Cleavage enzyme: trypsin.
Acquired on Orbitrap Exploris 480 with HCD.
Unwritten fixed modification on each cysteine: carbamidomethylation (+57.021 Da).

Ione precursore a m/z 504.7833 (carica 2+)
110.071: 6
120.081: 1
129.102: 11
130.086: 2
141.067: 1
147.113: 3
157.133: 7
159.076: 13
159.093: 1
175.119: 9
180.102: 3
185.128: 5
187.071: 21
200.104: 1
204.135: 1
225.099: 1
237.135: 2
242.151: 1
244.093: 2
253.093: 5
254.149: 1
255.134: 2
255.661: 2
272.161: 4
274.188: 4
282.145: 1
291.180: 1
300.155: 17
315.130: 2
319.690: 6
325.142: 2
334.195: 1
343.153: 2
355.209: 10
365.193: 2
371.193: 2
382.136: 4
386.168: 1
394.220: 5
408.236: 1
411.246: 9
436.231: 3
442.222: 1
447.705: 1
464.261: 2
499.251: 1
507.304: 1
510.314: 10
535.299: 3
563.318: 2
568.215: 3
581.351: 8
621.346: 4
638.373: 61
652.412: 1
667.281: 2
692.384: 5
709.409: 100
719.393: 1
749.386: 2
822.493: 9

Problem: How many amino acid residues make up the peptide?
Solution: It contains 10 residues.

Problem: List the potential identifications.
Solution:
  DAIAGAVHVR | very high, 99%

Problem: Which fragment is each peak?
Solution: 110.071 H immonium, 157.133 int. AI-CO, 159.076 a2, 175.119 y1, 185.128 int. AI, 187.071 b2, 200.104 int. AGA, 237.135 int. VH, 242.151 int. IAG, 272.161 a3, 274.188 y2, 282.145 b3-H2O, 291.180 y5(2+), 300.155 b3, 319.690 y6(2+), 355.209 y7(2+), 365.193 int. GAVH, 371.193 b4, 394.220 y3-NH3, 411.246 y3, 499.251 b6, 510.314 y4, 581.351 y5, 621.346 y6-NH3, 638.373 y6, 692.384 y7-NH3, 709.409 y7, 822.493 y8

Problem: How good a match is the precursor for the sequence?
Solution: A theoretical m/z of 504.7829 puts the error at +0.8 ppm.

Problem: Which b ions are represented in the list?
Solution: b2, b3, b4 and b6.

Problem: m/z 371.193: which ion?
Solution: You are looking at b4 at m/z 371.193, which corresponds to the first 4 residues (DAIA), charge 1+.

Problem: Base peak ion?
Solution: The peak at m/z 709.409 is assigned to y7, which represents the last 7 residues (AGAVHVR), charge 1+.